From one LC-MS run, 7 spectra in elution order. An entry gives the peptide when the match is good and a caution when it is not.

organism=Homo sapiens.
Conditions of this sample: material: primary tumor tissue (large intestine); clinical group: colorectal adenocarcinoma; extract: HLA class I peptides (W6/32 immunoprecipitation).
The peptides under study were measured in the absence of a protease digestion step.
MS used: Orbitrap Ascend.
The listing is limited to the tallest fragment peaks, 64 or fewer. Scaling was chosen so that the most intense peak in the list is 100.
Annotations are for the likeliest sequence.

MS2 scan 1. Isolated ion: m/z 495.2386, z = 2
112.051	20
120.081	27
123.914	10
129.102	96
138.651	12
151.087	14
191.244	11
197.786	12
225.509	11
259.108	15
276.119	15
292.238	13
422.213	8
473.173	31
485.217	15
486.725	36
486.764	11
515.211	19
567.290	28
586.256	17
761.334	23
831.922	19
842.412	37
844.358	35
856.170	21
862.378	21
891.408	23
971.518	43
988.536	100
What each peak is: no assignments
Best hit: no reliable match

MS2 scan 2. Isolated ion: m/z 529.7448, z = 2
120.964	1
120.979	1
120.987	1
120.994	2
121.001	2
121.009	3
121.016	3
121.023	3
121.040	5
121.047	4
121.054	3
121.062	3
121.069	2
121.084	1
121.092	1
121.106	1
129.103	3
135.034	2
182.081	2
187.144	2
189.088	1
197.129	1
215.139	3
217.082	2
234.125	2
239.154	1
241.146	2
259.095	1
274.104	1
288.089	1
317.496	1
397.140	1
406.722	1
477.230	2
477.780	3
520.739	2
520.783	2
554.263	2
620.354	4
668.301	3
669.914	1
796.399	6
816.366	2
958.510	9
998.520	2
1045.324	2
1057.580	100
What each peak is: no assignments
Best hit: unidentified

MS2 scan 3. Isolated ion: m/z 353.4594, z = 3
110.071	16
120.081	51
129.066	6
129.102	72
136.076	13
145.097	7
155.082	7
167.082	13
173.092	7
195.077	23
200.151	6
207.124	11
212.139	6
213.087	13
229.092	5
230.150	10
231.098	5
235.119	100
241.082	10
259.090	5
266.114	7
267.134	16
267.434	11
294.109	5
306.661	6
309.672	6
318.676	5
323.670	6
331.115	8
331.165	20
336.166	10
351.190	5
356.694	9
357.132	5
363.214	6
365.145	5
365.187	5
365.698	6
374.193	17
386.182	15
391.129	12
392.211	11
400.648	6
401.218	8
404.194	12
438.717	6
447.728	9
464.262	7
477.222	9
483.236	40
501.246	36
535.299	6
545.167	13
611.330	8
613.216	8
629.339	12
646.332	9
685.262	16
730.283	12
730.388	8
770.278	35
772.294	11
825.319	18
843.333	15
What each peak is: no assignments
Best hit: no confident match

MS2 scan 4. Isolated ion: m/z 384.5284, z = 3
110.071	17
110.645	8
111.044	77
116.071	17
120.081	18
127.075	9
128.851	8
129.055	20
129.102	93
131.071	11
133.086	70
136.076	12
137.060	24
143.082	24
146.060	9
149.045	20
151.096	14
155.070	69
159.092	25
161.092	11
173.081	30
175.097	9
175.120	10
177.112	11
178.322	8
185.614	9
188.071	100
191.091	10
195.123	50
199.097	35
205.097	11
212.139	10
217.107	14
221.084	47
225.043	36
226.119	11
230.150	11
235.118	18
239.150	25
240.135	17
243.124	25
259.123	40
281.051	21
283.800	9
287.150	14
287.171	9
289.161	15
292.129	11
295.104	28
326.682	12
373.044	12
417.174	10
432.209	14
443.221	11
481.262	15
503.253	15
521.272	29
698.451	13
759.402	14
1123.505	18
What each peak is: 205.097 is y1 +W, 292.129 is y2 +S, 521.272 is y4 +KT, 159.092 is b3²⁺ +STK, 432.209 is b4 +D, 759.402 is b7 +AQK, 243.124 is b5-H2O²⁺, 161.092 is a2
Best hit: STKDAQKTSW
Probability correct: 0.90
Other candidates: nothing close
Modifications: none
Calculated monoisotopic mass: 1150.5619 Da
Intensity explained: 10%
Residues whose order the peaks leave open: S1-K3, A5-Q6

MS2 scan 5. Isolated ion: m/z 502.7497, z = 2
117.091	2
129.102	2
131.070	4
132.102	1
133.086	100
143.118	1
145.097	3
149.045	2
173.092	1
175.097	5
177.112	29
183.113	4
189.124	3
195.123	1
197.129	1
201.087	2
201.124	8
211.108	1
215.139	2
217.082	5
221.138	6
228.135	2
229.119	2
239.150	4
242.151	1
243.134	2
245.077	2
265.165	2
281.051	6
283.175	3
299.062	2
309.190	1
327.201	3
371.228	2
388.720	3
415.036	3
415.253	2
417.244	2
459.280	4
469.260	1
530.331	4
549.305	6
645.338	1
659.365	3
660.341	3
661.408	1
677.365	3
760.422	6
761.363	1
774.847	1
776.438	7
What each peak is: 132.102 is y1 +L, 417.244 is y3 +ER, 530.331 is y4 +I, 760.422 is y6 +TE, 245.077 is b2 +DE, 217.082 is a2
Best hit: DETEIERL
Probability correct: 0.30
Other candidates: DETEIERI - 0.30; EDTELIRE - 0.10; SEEELERL - 0.05

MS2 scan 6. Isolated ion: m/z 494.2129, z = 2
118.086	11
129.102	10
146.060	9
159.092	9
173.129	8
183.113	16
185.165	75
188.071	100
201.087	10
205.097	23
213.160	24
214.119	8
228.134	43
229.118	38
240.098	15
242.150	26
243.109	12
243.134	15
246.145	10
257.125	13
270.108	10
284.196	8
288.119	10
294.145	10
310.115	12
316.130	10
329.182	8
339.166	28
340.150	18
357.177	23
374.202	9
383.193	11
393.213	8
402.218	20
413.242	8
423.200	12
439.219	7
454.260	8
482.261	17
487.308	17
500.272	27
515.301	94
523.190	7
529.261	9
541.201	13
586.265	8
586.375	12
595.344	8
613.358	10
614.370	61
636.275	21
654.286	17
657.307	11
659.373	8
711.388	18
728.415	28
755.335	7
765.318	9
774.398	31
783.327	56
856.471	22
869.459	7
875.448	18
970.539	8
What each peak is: 205.097 is y1 +W, 541.201 is b6, 654.286 is b7 +L, 783.327 is b8 +E, 316.130 is y2-H2O, 523.190 is b6-H2O, 636.275 is b7-H2O, 765.318 is b8-H2O, 755.335 is a8, 159.092 is imm W
Best hit: DSHGGSLEW
Probability correct: 0.85
Other candidates: nothing close
Modifications: none
Calculated monoisotopic mass: 986.4094 Da
Intensity explained: 14%
Residues whose order the peaks leave open: D1-S6
Apparently also in the isolation window: KAAMIVNQL, charge 2, m/z 494.29; its peaks: 374.202 is y3, 402.218 is b4, 515.301 is b5, 614.370 is b6, 728.415 is b7, 856.471 is b8

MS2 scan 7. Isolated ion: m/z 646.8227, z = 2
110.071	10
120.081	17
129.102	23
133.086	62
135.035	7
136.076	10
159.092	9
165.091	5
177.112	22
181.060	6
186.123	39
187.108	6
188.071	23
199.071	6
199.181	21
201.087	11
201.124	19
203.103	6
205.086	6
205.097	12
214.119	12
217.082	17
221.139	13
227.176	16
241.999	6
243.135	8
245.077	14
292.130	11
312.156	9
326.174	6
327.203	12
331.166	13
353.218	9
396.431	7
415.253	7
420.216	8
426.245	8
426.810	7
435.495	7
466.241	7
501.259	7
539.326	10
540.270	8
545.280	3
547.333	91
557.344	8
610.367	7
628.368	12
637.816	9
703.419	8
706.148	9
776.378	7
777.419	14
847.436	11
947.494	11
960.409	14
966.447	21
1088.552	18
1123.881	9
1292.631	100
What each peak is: 205.097 is y1 +W, 292.130 is y2 +S, 966.447 is y8, 540.270 is y9²⁺ +I, 214.119 is b2 +NV, 327.203 is b3 +I, 777.419 is b7, 501.259 is b9²⁺ +SH, 1088.552 is b10 +S, 847.436 is b8-NH3, 186.123 is a2, 637.816 is p-H2O²⁺, 110.071 is imm H, 159.092 is imm W
Best hit: NVIAHEISHSW
Probability correct: 0.80
Other candidates: nothing close